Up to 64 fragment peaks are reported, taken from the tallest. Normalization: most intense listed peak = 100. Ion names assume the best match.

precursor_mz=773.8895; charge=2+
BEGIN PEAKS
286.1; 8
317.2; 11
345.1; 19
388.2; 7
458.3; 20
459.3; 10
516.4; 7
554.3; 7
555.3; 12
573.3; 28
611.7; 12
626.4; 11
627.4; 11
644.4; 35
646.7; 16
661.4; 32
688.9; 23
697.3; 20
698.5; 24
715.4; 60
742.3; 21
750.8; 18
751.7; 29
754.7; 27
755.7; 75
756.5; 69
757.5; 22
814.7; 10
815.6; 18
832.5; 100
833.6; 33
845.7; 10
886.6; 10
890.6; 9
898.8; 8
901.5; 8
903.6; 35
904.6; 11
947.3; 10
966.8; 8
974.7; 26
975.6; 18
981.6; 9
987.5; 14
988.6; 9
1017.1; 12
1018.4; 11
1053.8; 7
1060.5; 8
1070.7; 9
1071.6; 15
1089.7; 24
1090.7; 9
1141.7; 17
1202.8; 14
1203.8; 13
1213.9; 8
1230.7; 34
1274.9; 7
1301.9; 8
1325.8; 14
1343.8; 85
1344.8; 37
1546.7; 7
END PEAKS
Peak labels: 317.2 (a3 or y3); 458.3 (b4); 555.3 (b5-H2O); 573.3 (b5); 626.4 (b6-H2O); 627.4 (b6-NH3); 644.4 (b6); 661.4 (y7); 697.3 (b7-H2O); 715.4 (b7); 832.5 (y9); 833.6 (y9 M+1); 886.6 (b9 or y10-NH3); 903.6 (y10); 904.6 (y10 M+1); 974.7 (y11); 975.6 (y11 M+1); 987.5 (b10); 988.6 (b10 M+1); 1071.6 (b11-NH3 or y12-H2O); 1089.7 (y12); 1090.7 (y12 M+1); 1141.7 (b12-H2O); 1202.8 (y13); 1203.8 (y13 M+1); 1230.7 (b13); 1325.8 (b14-H2O); 1343.8 (b14); 1344.8 (b14 M+1)
Sequence: [Carbamidomethyl]-TDALDAAGNTTAAIGK
Confidence: 0.65
Lower-ranked matches: TD[Carbamidomethyl]ALDAAGNTTAAIGK (confidence 0.05)
The peaks do not settle the modification site.
Measured neutral mass: 1545.764 Da

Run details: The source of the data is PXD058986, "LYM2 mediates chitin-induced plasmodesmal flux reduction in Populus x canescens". The sample material stems from Populus tremula x Populus alba. The sample: strain: INRA 717-1B4; material: leaf; extract: chitin bead affinity pull-down, SDS-PAGE gel slice in-gel tryptic digest. Proteolysis was carried out with trypsin. The experiment used LTQ Orbitrap Velos as its mass spectrometer. Expect fragment mass errors of up to 0.5 m/z.